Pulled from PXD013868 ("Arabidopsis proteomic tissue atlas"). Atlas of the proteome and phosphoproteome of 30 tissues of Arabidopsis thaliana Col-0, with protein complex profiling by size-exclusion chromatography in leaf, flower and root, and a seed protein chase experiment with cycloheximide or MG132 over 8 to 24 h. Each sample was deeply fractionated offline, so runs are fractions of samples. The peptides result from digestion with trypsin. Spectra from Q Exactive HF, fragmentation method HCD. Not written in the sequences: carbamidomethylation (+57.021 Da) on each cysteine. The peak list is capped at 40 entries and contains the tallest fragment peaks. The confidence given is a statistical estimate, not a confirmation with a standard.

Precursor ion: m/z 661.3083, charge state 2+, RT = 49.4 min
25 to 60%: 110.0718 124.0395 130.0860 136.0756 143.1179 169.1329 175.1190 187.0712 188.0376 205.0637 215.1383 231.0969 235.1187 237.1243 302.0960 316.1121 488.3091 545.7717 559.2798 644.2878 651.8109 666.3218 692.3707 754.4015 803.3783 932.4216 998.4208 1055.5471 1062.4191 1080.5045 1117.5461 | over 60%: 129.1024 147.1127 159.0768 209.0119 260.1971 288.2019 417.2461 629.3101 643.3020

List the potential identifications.
1. GM[Oxidation]SEFHEVELK	confident

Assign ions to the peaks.
147.1127 y(1)+ +K | 260.1971 y(2)+ +L | 488.3091 y(4)+ +VE | 754.4015 y(6)+ +HE | 1117.5461 y(9)+ +SEF | 559.2798 y(9)++ | 205.0637 b(2)+ +GM[Oxidation] | 1062.4191 b(9)+ | 129.1024 y(1)-H2O+ | 130.0860 y(1)-NH3+ | 998.4208 b(9)-CH4SO+ | 629.3101 precursor-CH4SO++ | 110.0718 Imm-H